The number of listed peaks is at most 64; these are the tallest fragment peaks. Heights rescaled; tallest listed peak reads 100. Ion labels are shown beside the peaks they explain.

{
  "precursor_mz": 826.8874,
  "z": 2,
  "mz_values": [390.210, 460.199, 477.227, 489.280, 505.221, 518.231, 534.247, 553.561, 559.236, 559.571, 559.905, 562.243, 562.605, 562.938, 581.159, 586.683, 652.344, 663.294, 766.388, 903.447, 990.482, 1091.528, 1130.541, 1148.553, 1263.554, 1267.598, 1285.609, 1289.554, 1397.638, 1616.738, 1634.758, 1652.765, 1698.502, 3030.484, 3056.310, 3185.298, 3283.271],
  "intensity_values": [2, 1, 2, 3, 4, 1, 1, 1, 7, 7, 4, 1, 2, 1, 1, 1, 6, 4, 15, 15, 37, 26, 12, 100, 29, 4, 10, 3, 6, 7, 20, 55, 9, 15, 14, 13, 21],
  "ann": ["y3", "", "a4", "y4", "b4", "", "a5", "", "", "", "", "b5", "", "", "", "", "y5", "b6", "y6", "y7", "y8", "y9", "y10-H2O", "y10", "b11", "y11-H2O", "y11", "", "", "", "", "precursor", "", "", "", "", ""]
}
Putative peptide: YGFHGTSHNYVSQR
Match probability: 0.99
PTMs: none; Molecular formula: C73H101N23O22; Calculated mass: 1651.7492 Da; Mass error: +6.7 ppm; Organism: Clostridioides difficile; Observed mass: 1651.760 Da; Order taken from the database: Y1-F3, S12-R14

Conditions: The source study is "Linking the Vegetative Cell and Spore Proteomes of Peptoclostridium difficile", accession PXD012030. Biological source: Clostridioides difficile 630. Sample details: strain: 630; method: 15N metabolic labelling; ZIC-HILIC fractionation; nanoLC FT-ICR MS/MS. Enzyme used for proteolysis: trypsin.